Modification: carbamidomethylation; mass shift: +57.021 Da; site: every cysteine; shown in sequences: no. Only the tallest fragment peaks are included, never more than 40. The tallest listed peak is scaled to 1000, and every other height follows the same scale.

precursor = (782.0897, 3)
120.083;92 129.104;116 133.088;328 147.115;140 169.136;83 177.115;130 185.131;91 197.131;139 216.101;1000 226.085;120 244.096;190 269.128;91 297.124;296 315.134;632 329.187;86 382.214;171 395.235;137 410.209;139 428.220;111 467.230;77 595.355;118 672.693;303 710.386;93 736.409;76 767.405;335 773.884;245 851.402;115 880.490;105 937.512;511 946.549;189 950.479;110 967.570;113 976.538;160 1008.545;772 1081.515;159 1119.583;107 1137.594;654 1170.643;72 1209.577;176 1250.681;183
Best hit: TNIPFM[Oxidation]QNVISHPIFLSGNAK
Estimated probability: 0.90
Precursor mass error: +18.2 ppm | Explained intensity: 34% | Bonds covered: 6 of 20 | Measured neutral mass: 2343.247 Da | Order not shown by the fragments: T1-N2, P4-I10, S11-H12, P13-I14, F15-A20
Ions assigned:
120.083;92[imm(F)] 129.104;116[y1-H2O] 133.088;328[?] 147.115;140[y1] 169.136;83[?] 177.115;130[?] 185.131;91[?] 197.131;139[?] 216.101;1000[b2] 226.085;120[?] 244.096;190[?] 269.128;91[?] 297.124;296[?] 315.134;632[?] 329.187;86[b3] 382.214;171[?] 395.235;137[?] 410.209;139[?] 428.220;111[?] 467.230;77[?] 595.355;118[?] 672.693;303[y18 3+] 710.386;93[?] 736.409;76[y7] 767.405;335[?] 773.884;245[?] 851.402;115[?] 880.490;105[?] 937.512;511[?] 946.549;189[y9] 950.479;110[?] 967.570;113[?] 976.538;160[y18-CH4SO 2+] 1008.545;772[y18 2+] 1081.515;159[?] 1119.583;107[?] 1137.594;654[?] 1170.643;72[y11] 1209.577;176[?] 1250.681;183[?]
Likely interfering peptide: ENAIEAGLGDSITFK (2+), giving b2 244.096, b3 315.134, y3 395.235, b4 428.220, y5 595.355, y6 710.386, y7 767.405, y8 880.490, y9 937.512, y11 1137.594, y12 1250.681

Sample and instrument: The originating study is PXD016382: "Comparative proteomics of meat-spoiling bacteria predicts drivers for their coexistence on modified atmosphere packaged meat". The digestion used trypsin. Which instrument and fragmentation? Q Exactive HF-X and HCD.